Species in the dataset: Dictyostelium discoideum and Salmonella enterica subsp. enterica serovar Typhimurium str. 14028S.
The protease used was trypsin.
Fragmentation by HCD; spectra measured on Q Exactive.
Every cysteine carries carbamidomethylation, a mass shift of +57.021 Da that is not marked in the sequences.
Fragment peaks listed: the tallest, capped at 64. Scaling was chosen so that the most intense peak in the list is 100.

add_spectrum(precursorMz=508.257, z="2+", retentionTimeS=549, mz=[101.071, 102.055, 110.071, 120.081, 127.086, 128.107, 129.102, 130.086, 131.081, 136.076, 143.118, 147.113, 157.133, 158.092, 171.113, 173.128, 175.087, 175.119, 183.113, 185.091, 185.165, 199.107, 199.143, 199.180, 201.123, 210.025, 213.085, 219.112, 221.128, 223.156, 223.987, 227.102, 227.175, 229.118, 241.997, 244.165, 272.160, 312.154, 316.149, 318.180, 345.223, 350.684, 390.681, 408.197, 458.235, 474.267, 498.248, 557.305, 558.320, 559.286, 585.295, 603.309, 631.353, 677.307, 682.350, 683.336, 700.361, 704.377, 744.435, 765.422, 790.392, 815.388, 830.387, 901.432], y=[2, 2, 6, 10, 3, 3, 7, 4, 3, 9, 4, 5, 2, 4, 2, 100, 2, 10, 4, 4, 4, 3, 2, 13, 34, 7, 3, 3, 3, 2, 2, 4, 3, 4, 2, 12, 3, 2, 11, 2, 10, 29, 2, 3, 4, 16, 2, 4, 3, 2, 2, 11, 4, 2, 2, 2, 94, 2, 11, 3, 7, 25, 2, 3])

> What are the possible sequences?
SLDPEEGIR
Confidence: 99%

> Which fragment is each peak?
y1 +R: 175.119
y3 +GI: 345.223
y4 +E: 474.267
y5 +E: 603.309
y6 +P: 700.361
y6++: 350.684
y7 +D: 815.388
y7++: 408.197
b2 +SL: 201.123
b3 +D: 316.149
y1-NH3: 158.092
y5-H2O: 585.295
y6-H2O: 682.350
y6-NH3: 683.336
b2-H2O: 183.113
a2: 173.128
GI-CO internal: 143.118
GI internal: 171.113
DP-CO internal: 185.091
PE-CO internal: 199.107
DP internal: 213.085
PE internal: 227.102
LD internal: 229.118
immonium E: 102.055

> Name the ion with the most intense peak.
What appears at m/z 173.128 is a2, namely the first 2 residues (SL), charge 1+, minus CO.